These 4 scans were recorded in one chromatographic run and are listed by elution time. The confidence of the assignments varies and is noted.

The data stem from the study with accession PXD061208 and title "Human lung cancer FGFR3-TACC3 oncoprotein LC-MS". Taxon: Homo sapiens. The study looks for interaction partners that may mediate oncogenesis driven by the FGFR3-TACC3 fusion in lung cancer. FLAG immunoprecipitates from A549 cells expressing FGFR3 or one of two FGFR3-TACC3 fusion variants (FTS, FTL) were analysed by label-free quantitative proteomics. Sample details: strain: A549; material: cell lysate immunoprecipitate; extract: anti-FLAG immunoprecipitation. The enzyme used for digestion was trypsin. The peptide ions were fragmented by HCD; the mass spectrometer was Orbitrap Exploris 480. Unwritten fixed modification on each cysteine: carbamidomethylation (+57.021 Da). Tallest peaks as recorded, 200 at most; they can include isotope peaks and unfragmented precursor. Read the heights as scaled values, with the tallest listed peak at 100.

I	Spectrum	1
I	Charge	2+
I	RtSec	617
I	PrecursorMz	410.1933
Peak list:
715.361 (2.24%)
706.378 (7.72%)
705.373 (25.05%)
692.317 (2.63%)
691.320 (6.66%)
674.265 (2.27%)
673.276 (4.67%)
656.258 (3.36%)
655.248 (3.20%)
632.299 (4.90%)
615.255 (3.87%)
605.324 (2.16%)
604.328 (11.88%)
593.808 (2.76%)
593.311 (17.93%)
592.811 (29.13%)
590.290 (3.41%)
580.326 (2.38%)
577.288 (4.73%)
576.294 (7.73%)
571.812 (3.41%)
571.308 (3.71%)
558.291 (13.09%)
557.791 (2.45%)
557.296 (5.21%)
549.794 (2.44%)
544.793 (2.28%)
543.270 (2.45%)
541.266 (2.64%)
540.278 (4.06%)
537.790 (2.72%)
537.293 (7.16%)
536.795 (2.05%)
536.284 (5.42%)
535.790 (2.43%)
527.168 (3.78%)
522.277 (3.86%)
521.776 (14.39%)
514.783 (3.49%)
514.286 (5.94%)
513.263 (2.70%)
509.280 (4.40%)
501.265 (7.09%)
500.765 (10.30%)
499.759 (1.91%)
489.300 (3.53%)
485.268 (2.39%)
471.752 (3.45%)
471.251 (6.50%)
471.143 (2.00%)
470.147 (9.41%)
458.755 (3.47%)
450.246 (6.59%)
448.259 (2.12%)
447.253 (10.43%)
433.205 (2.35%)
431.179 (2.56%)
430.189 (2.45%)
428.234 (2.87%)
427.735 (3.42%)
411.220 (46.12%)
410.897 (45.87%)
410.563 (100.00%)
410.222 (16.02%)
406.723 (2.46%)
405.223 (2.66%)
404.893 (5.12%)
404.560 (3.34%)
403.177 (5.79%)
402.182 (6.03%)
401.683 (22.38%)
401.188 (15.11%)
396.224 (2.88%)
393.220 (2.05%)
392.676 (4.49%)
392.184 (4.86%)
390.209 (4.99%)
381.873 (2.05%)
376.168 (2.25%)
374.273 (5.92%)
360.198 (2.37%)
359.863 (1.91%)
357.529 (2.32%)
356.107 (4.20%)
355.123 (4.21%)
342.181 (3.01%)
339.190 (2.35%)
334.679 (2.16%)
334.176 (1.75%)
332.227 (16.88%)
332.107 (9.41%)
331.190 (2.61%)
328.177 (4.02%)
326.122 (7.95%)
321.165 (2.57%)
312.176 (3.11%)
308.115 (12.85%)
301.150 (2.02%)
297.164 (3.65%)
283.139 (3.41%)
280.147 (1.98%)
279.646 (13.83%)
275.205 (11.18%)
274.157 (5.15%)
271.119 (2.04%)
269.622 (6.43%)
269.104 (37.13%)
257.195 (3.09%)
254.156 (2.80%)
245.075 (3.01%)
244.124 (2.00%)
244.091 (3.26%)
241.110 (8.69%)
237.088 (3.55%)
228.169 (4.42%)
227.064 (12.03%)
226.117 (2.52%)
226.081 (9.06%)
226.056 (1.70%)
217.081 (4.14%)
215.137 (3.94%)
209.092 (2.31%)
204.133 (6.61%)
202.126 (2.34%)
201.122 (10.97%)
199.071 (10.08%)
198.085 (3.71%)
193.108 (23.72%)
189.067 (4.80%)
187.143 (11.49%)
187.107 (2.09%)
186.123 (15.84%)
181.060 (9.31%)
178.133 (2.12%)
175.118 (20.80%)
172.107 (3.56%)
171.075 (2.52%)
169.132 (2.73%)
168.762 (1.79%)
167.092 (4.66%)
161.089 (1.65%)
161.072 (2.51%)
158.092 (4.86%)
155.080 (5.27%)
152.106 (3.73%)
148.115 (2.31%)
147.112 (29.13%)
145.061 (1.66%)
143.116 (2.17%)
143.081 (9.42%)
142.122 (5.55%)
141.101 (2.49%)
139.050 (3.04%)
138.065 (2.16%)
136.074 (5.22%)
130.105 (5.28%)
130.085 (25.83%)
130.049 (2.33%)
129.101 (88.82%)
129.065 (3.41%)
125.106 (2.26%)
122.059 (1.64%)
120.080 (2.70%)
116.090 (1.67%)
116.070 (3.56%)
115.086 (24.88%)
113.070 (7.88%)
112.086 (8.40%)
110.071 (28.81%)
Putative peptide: ENEDKGK
Posterior probability: 98%
Competing matches: -
Neutral mass: 818.372 Da
Peak assignments:
129.101 y1-H2O+
147.112 y1+
130.085 y1-NH3+
401.683 precursor-NH3++
332.227 y3+
186.123 y2-H2O+
401.188 precursor-H2O++
279.646 y5-H2O++
227.064 b2-NH3+
447.253 y4+
470.147 b4-H2O+
226.081 b2-H2O+
576.294 y5+
204.133 y2+
402.182 precursor-NH3++ isotope
130.105 y1-H2O+ isotope
673.276 b6+
355.123 b3-H2O+
356.107 b3-NH3+
244.091 b2+
430.189 int. EDKG
148.115 y1+ isotope
448.259 y4+ isotope
187.107 y2-NH3+
301.150 int. DKG
280.147 y5-H2O++ isotope

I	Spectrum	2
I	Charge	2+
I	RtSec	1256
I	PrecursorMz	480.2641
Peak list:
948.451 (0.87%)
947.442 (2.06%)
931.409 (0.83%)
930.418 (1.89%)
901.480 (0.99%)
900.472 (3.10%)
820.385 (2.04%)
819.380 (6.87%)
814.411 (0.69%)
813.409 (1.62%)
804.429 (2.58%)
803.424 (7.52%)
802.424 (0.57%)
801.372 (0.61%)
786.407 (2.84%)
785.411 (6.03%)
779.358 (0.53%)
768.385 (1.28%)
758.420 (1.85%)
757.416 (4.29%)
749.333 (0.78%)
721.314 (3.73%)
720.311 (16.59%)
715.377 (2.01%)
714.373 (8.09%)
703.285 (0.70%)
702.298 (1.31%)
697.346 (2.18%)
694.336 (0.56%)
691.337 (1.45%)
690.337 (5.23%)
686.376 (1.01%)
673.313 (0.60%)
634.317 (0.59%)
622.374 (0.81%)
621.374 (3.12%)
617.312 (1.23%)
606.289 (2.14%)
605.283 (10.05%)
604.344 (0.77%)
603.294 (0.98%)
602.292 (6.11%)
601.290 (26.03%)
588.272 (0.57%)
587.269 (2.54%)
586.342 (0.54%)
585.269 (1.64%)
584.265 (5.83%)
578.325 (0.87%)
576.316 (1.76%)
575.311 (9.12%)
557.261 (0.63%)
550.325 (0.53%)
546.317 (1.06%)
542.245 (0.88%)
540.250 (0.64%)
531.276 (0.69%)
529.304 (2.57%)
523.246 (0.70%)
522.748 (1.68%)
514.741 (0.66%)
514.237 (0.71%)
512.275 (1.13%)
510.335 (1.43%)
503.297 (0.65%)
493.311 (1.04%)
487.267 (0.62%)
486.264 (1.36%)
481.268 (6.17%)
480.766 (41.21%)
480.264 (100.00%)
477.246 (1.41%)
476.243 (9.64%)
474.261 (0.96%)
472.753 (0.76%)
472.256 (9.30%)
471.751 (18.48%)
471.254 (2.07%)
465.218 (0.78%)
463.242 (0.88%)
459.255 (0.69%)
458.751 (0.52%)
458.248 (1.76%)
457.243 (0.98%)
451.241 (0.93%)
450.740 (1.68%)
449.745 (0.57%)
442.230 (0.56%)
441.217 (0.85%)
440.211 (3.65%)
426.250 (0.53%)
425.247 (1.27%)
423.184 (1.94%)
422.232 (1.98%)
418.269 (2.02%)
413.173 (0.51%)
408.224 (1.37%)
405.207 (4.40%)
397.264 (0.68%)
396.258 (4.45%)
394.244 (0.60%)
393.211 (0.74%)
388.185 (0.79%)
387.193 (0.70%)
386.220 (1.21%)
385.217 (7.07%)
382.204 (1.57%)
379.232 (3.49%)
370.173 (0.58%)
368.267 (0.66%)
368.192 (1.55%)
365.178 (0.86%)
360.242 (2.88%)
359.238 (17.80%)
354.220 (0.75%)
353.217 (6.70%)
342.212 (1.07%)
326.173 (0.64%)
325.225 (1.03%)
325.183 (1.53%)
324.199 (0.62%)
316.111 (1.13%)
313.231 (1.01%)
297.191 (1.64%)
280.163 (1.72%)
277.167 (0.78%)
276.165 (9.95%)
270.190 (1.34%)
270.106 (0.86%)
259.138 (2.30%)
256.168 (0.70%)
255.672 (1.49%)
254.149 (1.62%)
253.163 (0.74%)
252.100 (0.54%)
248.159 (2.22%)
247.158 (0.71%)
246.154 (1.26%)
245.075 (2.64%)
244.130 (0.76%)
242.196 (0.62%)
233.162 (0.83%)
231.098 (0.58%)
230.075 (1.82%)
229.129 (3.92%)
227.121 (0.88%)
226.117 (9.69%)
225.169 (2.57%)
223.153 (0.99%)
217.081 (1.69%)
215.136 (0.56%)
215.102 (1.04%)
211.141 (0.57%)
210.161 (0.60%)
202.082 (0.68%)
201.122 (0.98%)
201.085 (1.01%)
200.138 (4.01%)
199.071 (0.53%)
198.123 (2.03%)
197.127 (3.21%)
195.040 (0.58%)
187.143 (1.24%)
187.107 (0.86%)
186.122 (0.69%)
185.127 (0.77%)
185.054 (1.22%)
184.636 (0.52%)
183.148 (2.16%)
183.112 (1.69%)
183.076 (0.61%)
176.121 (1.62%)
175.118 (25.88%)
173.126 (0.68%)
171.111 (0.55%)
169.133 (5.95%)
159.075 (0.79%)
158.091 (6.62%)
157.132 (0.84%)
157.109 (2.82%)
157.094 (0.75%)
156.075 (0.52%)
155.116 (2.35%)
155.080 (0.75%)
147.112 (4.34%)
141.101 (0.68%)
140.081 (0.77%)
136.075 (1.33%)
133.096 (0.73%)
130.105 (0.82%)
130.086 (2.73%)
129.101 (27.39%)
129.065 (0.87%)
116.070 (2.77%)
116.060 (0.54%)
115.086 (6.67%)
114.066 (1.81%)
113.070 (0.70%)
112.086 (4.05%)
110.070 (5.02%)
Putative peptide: RLDTDLAR
Posterior probability: 99%
Competing matches: -
Neutral mass: 958.514 Da
Peak assignments:
480.264 precursor++
480.766 precursor++ isotope
601.290 b5+
175.118 y1+
471.751 precursor-NH3++
359.238 y3+
472.256 precursor-NH3++ isotope
575.311 y5+
714.373 b6+
803.424 y7+
385.217 b3+
158.091 y1-NH3+
481.268 precursor++ 2nd isotope
602.292 b5+ isotope
785.411 b7+
584.265 b5-NH3+
690.337 y6+
757.416 a7+
112.086 imm. R-NH3
229.129 y2-NH3+
360.242 y3+ isotope
786.407 b7+ isotope
157.109 y1-H2O+
804.429 y7+ isotope
697.346 b6-NH3+
471.254 precursor-H2O++
715.377 b6+ isotope
758.420 a7+ isotope
576.316 y5+ isotope
585.269 b5-NH3+ isotope
176.121 y1+ isotope
368.192 b3-NH3+
691.337 y6+ isotope
486.264 b4+
270.190 b2+
768.385 b7-NH3+
246.154 y2+
386.220 b3+ isotope
342.212 y3-NH3+
686.376 a6+
457.243 y4-NH3+
603.294 b5+ 2nd isotope
474.261 y4+
472.753 precursor-NH3++ 2nd isotope
253.163 b2-NH3+
393.211 b7++
487.267 b4+ isotope
242.196 a2+
673.313 y6-NH3+

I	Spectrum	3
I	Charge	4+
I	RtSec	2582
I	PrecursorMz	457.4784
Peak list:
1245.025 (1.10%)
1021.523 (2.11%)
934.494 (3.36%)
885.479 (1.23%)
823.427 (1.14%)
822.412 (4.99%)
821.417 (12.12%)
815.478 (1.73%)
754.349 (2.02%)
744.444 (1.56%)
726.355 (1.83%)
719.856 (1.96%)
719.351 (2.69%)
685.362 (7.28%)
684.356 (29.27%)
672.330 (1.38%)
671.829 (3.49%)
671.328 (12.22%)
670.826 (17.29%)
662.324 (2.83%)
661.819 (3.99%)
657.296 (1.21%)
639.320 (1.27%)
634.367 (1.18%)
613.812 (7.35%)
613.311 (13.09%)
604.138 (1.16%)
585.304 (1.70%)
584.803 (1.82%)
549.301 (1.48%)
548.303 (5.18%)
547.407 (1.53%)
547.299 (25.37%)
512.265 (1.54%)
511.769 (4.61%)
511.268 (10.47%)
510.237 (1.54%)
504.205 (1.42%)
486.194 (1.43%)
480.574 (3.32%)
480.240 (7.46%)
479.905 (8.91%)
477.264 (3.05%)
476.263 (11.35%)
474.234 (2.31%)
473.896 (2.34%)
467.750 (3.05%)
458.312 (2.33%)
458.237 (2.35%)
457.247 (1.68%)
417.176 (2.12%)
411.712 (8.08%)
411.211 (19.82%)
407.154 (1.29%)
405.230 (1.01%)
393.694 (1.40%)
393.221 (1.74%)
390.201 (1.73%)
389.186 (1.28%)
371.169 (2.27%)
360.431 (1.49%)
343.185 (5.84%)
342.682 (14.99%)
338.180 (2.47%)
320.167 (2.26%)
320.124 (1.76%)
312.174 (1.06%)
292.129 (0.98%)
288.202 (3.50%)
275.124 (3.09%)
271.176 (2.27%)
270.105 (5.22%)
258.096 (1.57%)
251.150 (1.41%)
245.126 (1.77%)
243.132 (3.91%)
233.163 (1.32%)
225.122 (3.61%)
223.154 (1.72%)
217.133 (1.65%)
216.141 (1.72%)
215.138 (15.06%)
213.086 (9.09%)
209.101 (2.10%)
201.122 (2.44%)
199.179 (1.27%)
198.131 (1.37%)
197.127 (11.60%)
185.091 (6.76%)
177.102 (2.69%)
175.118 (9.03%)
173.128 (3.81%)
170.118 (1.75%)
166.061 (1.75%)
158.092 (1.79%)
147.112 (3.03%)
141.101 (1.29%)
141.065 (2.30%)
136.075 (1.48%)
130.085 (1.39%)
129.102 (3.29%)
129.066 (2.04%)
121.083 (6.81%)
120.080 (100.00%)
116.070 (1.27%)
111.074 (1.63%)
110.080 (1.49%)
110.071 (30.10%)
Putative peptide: ELFPDGFSIHHAGMLR
Posterior probability: 99%
Competing matches: -
Neutral mass: 1825.884 Da
Peak assignments:
120.080 imm. F
110.071 imm. H
684.356 y6+
547.299 y5+
411.211 y7++
670.826 y12++
215.138 a2+
342.682 y6++
613.311 y11++
671.328 y12++ isotope
821.417 y7+
476.263 y4+
511.268 y9++
213.086 int. PD
175.118 y1+
479.905 y13+++
411.712 y7++ isotope
480.240 y13+++ isotope
613.812 y11++ isotope
685.362 y6+ isotope
121.083 imm. F isotope
185.091 int. PD-CO
343.185 y6++ isotope
270.105 int. PDG
548.303 y5+ isotope
511.769 y9++ isotope
661.819 y12-H2O++
243.132 b2+
173.128 int. SI-CO
225.122 b2-H2O+
288.202 y2+
671.829 y12++ 2nd isotope
934.494 y8+
480.574 y13+++ 2nd isotope
275.124 int. HH
477.264 y4+ isotope
467.750 y8++
662.324 y12-H2O++ isotope
719.351 y13++
338.180 int. SIH
201.122 int. SI
271.176 y2-NH3+
417.176 int. FPDG
1021.523 y9+
209.101 int. HA
129.066 int. AG
719.856 y13++ isotope
584.803 y10++
158.092 y1-NH3+
245.126 int. FP
320.124 int. DGF
390.201 b3+
216.141 a2+ isotope
223.154 int. IH-CO
585.304 y10++ isotope
217.133 int. FP-CO
111.074 imm. H isotope
549.301 y5+ 2nd isotope
504.205 int. PDGFS
251.150 int. IH
672.330 y12++ 3rd isotope
407.154 int. DGFS
312.174 y8+++
292.129 int. GFS

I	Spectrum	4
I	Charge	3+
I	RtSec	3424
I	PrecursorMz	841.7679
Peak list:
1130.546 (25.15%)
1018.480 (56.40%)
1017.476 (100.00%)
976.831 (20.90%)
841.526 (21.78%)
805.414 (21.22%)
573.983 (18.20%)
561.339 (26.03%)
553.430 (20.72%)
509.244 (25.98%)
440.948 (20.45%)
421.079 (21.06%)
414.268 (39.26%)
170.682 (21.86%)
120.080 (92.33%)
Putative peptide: QLLSFLSITDFQLPDEDFGPLK
Posterior probability: 60%
Competing matches: -
Neutral mass: 2522.282 Da
Peak assignments:
1017.476 y9+
120.080 imm. F
1018.480 y9+ isotope
414.268 y4+
561.339 y5+
509.244 y9++
1130.546 y10+
805.414 y7+